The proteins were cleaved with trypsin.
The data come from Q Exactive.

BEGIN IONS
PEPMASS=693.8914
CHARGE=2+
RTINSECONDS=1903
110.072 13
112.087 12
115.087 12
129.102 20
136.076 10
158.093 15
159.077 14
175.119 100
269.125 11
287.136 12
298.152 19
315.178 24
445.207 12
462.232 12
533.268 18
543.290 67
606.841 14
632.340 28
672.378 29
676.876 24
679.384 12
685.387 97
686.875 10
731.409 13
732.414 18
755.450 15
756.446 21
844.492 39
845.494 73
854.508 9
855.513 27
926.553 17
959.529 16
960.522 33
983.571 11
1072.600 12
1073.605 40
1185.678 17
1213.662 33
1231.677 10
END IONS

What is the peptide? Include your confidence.
ASRLDLVVAGTER
Reliability: firm, 99%
Other contenders: nothing close

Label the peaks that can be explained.
175.12 y1, 685.39 precursor-NH3(2+), 543.29 b5, 844.49 y8, 632.34 y6, 315.18 b3, 298.15 b3-NH3, 533.27 y5, 959.53 y9, 755.45 b7, 158.09 y1-NH3, 606.84 b12(2+), 159.08 b2, 731.41 y7, 462.23 y4, 1072.60 y10, 445.21 y4-NH3, 287.14 y2-NH3, 112.09 immonium R-NH3, 854.51 b8

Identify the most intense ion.
The ion observed at m/z 175.119 is y1. It represents the last residue (R), charge 1+.

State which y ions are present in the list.
y1, y4, y5, y6, y7, y8, y9 and y10.

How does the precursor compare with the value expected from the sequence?
The error is +4.0 ppm relative to the theoretical m/z of 693.8886.